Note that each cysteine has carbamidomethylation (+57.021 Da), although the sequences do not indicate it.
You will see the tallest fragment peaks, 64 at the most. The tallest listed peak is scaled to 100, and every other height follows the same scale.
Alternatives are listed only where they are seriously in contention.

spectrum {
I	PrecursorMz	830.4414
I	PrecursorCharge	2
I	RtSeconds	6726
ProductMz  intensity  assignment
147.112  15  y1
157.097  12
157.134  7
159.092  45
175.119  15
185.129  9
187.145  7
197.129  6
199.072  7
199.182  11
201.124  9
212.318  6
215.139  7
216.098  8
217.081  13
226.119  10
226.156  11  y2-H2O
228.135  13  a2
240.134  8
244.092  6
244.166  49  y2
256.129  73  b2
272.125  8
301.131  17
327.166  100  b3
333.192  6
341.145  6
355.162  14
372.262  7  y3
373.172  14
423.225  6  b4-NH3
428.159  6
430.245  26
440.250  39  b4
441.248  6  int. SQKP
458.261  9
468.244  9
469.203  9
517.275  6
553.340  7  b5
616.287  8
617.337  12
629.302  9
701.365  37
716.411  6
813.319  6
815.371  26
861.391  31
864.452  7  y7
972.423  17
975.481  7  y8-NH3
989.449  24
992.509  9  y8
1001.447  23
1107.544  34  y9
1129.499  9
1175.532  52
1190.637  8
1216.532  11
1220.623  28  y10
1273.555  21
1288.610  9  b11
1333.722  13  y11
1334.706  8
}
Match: (+27.99)-VQALLDQYNSQKPK
Match probability: 0.90
Elemental formula: C73H118N20O24
Theoretical neutral mass: 1658.8628 Da
Intensity explained: 41%
Bonds covered: 9 of 13
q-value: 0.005
Neutral mass: 1658.868 Da
Order not fixed by the main ion series: V1-Q2, Y8-Q11

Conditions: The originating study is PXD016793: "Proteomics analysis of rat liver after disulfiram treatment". The sample analysed here came from Rattus norvegicus. Recorded for this sample: strain: Sprague-Dawley; material: liver; treatment: none (standard diet alone); dose: 0 mg/kg body weight; medium: standard diet; time: 12 weeks. Proteins were cut into peptides with trypsin. The measurements used Q Exactive as the mass spectrometer and HCD for fragmentation.